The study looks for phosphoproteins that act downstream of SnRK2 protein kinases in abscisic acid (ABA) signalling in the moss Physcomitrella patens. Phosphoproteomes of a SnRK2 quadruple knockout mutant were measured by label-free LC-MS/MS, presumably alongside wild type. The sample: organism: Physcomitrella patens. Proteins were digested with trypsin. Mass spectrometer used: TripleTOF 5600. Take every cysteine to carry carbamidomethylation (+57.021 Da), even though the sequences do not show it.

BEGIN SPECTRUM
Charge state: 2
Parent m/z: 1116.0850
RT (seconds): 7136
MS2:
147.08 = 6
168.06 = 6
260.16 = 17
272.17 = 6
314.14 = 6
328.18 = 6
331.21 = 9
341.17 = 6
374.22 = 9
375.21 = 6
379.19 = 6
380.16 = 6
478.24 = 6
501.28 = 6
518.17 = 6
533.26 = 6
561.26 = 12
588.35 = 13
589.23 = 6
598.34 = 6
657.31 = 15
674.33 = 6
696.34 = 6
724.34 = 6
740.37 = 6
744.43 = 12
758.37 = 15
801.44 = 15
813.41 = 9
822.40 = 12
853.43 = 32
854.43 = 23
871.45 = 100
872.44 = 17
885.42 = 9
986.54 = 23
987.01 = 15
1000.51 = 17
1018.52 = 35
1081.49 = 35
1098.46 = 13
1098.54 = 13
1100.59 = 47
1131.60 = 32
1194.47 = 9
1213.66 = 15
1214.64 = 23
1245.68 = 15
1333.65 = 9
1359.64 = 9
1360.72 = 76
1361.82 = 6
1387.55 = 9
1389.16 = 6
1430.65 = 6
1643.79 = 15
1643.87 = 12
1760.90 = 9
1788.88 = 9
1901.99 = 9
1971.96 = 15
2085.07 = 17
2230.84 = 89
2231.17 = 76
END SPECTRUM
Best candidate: AGLTEGQTIFINGGAGGVGSLAIQ [90%]
Mods: none
Monoisotopic mass: 2230.1594 Da
Intensity explained: 54%
Backbone bonds with an ion: 10 of 23
Cleavage: one end was not made by the enzyme
Order not shown by the fragments: A1-Q7, G13-A15, G17-V18, G19-I23
Peak annotations:
- 147.08: y1
- 588.35: y6
- 657.31: b7
- 740.37: b8-18
- 744.43: y8
- 758.37: b8
- 801.44: y9
- 853.43: b9-18
- 854.43: b9-17
- 871.45: b9
- 986.54: y12
- 1000.51: b10-18
- 1018.52: b10
- 1100.59: y13
- 1131.60: b11
- 1213.66: y14
- 1360.72: y15
- 1643.87: b18
- 2085.07: b23
- 2231.17: prec